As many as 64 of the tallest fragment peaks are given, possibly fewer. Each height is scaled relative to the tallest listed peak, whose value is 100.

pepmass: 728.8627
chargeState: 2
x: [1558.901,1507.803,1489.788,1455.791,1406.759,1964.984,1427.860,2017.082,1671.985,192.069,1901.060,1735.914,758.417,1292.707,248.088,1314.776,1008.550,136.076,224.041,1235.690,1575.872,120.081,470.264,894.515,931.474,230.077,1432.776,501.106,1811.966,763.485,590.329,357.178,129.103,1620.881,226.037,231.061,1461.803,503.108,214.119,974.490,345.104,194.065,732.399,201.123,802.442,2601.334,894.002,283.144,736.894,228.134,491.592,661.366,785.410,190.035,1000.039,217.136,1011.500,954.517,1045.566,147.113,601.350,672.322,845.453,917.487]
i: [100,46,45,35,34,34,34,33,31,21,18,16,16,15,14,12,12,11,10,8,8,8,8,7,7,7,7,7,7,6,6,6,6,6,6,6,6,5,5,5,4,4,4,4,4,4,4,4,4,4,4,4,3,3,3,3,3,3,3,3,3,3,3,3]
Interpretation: LNELLSDPEVVND - 0.85
Modifications: none; Calculated mass: 1455.7093 Da; Bond coverage: 6 of 12; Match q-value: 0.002; Protein: Peptide chain release factor 1 (prfA, P45872); Location: 15-27; Organism: Bacillus subtilis; Peptide ends: one end was not made by the enzyme; Order taken from the database: L1-N2, L5-D7, P8-E9, N12-D13
Fragment matches:
* 248.088 = y(2)
* 672.322 = y(6)
* 228.134 = b(2)
* 357.178 = b(3)
* 470.264 = b(4)
* 785.410 = b(7)
* 1011.500 = b(9)
* 230.077 = y(2)-H2O
* 231.061 = y(2)-NH3

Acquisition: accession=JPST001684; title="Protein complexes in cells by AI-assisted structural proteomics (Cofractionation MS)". organism=Bacillus subtilis subsp. subtilis str. 168. Conditions of this sample: strain: 168. Proteolytic enzyme: trypsin. MS/MS acquired on Q Exactive.